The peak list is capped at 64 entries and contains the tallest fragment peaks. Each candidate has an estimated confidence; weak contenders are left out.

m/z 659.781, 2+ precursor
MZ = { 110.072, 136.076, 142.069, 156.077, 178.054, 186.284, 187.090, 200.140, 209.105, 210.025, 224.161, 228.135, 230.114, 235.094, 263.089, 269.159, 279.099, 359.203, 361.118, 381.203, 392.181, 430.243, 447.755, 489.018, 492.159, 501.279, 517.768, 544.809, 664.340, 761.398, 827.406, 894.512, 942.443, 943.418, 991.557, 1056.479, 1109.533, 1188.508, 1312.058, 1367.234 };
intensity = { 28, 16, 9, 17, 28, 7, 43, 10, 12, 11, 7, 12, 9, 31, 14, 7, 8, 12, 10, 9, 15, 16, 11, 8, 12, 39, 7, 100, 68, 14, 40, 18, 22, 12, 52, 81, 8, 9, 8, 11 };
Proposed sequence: MMNDYYAASPR
Estimated probability: 0.99
Runners-up: -
PTMs: none | Formula: C56H83N15O18S2 | Calculated monoisotopic mass: 1317.5482 Da | Explained intensity: 45% | Cleavages seen: 7 of 10 | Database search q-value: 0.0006 | Taxon: Homo sapiens | Termini: one end was not made by the enzyme
Marked peaks: 359.203 y3 +SPR | 430.243 y4 +A | 501.279 y5 +A | 664.340 y6 +Y | 827.406 y7 +Y | 942.443 y8 +D | 1056.479 y9 +N | 263.089 b2 +MM | 492.159 b4 +ND | 235.094 a2 | 230.114 AAS internal | 279.099 DY internal | 361.118 MND internal | 136.076 imm Y

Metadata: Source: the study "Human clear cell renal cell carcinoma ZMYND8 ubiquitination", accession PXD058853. Sample source (organism): Homo sapiens. Protease for the digest: trypsin. Spectra were acquired on LTQ Orbitrap Elite. Processing: isotope clusters collapsed and converted to charge 1; other peaks left as measured.